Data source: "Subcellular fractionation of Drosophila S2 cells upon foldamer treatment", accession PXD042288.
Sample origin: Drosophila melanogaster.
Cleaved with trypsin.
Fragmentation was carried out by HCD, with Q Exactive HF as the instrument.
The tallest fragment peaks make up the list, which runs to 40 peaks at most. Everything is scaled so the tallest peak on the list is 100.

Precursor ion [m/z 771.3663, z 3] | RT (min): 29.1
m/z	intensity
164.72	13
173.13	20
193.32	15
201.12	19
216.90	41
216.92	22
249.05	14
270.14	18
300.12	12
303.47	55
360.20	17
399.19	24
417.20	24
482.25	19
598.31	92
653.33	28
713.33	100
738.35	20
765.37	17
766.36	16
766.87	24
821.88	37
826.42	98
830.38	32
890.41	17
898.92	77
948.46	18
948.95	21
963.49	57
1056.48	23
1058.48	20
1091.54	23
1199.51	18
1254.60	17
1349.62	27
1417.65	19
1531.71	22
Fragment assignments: 360.20 y3 +GQR; 598.31 y5 +HT; 713.33 y6 +D; 826.42 y7 +L; 963.49 y8 +H; 482.25 y8^2+; 1091.54 y9 +Q; 1254.60 y10 +Y; 1417.65 y11 +Y; 1531.71 y12 +N; 766.36 y12^2+; 830.38 y13^2+ +Q; 898.92 y14^2+ +H; 948.46 y15^2+ +V; 1056.48 y17^2+ +SE; 738.35 y18^3+ +T; 201.12 b2 +VT; 417.20 b4 +SE; 653.33 b6 +VH; 1058.48 b9 +QNY; 1349.62 b11 +YQ; 821.88 y13-NH3^2+; 890.41 y14-NH3^2+; 270.14 b3-H2O; 399.19 b4-H2O; 173.13 a2; 765.37 prec-H2O^3+
Likeliest peptide: VTSEVHQNYYQHLDHTGQR, 99%
Modified residues: none | Precursor error: +1.8 ppm | Matched intensity: 79% | Bonds covered: 14 of 18 | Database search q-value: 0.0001